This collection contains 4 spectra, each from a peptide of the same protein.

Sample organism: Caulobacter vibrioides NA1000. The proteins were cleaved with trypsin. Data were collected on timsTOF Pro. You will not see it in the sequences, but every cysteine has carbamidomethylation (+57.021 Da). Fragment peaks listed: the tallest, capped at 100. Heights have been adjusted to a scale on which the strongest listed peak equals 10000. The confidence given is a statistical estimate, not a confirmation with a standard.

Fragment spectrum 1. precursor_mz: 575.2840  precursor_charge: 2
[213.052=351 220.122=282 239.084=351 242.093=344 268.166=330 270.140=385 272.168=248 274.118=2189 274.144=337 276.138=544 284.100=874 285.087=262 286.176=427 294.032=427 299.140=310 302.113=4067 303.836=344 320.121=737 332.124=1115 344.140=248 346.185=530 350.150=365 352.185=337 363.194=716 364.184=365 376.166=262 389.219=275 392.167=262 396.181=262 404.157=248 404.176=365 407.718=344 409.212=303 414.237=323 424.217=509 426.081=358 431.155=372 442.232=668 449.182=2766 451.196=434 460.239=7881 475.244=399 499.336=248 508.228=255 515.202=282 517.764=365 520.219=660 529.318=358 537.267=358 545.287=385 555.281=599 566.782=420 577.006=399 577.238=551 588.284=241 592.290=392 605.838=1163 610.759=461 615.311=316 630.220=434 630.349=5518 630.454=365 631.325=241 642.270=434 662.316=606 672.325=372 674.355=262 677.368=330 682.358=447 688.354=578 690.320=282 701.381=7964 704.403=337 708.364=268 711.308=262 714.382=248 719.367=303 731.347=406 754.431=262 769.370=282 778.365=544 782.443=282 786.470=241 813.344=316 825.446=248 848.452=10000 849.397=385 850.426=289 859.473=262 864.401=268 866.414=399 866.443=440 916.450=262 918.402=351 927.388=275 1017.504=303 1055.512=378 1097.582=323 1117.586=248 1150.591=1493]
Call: DWFAGLPESK
P(correct): 0.99
Peaks accounted for: 848.452 y8, 701.381 y7, 460.239 y4, 630.349 y6, 302.113 b2, 449.182 b3, 274.118 a2, 284.100 b2-H2O, 363.194 y3, 442.232 y4-H2O, 520.219 b4, 577.238 b5, 517.764 y9++, 268.166 internal GLP, 1017.504 y9-NH3, 690.320 b6, 769.370 b7-H2O, 389.219 internal FAGL

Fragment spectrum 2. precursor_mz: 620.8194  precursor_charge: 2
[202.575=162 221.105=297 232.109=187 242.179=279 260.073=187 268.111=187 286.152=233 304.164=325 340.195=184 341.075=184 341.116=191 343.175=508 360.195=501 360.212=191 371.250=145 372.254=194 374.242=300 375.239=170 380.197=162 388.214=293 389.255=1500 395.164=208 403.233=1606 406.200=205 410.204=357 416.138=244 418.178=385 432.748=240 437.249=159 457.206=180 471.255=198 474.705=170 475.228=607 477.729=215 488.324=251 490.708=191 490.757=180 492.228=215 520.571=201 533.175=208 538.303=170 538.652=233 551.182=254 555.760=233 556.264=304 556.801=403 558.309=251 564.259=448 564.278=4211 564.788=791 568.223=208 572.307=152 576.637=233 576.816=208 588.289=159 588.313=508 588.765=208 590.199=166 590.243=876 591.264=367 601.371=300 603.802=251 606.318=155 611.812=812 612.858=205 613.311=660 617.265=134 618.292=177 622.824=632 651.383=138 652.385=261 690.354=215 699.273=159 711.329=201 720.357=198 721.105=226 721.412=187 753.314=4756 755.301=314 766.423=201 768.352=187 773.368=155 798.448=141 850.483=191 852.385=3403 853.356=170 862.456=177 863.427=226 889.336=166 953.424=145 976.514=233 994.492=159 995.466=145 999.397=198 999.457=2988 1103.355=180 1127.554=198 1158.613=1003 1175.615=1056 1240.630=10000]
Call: IKFVYDDNAR
P(correct): 0.99
Peaks accounted for: 1240.630 prec, 753.314 y6, 564.278 y9++, 852.385 y7, 999.457 y8, 389.255 b3, 590.243 y5, 611.812 prec-H2O++, 475.228 y4, 343.175 y3-NH3, 360.195 y3, 418.178 y7-NH3++, 410.204 internal FVY, 556.264 y9-NH3++ M+1, 488.324 b4, 555.760 y9-NH3++, 863.427 b7-H2O, 766.423 b6, 1127.554 y9, 375.239 internal KFV, 538.303 internal KFVY, 371.250 b3-H2O, 995.466 b8, 651.383 b5

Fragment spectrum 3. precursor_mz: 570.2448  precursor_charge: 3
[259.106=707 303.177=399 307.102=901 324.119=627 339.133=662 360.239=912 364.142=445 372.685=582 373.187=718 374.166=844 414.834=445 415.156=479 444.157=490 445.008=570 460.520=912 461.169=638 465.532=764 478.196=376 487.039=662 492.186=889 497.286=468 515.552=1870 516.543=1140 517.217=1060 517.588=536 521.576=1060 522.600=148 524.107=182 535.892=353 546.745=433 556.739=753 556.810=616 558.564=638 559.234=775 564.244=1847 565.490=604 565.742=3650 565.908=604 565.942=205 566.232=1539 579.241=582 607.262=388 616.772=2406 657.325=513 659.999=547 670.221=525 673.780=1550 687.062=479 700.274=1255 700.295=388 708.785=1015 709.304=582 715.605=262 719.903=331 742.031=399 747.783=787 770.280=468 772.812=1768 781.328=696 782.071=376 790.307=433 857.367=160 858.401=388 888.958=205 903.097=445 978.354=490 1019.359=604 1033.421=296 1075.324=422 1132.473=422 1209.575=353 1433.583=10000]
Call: FQSDTPCESCHGKR
P(correct): 0.99
Peaks accounted for: 1433.583 y12, 565.742 y9++, 564.244 prec-H2O+++, 772.812 y13-NH3++, 673.780 y11++, 517.217 y8++, 708.785 y12-NH3++, 360.239 y3, 556.739 y9-H2O++, 259.106 b2-NH3, 781.328 y13++, 461.169 b4-NH3, 372.685 y6++, 579.241 b5, 657.325 y5, 497.286 y4, 607.262 y10-H2O++, 478.196 b4, 1033.421 y8

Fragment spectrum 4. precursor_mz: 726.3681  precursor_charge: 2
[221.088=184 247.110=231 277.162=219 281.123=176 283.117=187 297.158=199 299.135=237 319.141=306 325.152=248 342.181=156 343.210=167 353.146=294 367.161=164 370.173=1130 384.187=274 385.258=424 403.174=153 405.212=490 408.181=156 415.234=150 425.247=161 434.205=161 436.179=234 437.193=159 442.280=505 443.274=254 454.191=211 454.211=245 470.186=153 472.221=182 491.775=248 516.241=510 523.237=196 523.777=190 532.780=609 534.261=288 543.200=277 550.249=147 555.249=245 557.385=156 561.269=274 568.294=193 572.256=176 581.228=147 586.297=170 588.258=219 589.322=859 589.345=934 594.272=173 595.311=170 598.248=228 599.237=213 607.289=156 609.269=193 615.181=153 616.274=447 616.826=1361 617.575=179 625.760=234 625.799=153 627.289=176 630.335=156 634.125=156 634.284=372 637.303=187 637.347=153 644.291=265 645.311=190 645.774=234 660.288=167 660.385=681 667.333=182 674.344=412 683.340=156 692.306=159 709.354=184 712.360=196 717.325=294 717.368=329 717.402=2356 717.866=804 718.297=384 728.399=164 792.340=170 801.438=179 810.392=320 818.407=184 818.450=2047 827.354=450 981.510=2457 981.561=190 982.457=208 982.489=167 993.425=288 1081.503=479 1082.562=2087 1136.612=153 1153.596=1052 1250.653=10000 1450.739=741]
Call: SNPATYTGAFGPIR
P(correct): 0.99
Peaks accounted for: 1250.653 y12, 981.510 y9, 717.402 y7, 1082.562 y10, 818.450 y8, 616.826 y12-H2O++, 370.173 b4, 1153.596 y11, 589.345 y5, 717.866 prec-NH3++, 660.385 y6, 532.780 y10-H2O++, 442.280 y4, 616.274 b6-H2O, 385.258 y3, 674.344 y13-NH3++, 718.297 b7-NH3, 634.284 b6, 717.368 prec-H2O++, 353.146 b4-NH3, 717.325 b7-H2O, 993.425 b10-NH3, 384.187 internal NPAT, 299.135 b3, 454.191 b5-NH3, 568.294 y11-H2O++, 801.438 y8-NH3, 281.123 b3-H2O, 792.340 b8, 425.247 y4-NH3, 415.234 internal FGPI

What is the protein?
UvrABC system protein A (uvrA, A0A0H3CB72).

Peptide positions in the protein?
IKFVYDDNAR (365-374), FQSDTPCESCHGKR (408-421), SNPATYTGAFGPIR (708-721), DWFAGLPESK (722-731).

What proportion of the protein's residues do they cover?
Of 968 residues, they cover 48 (5%).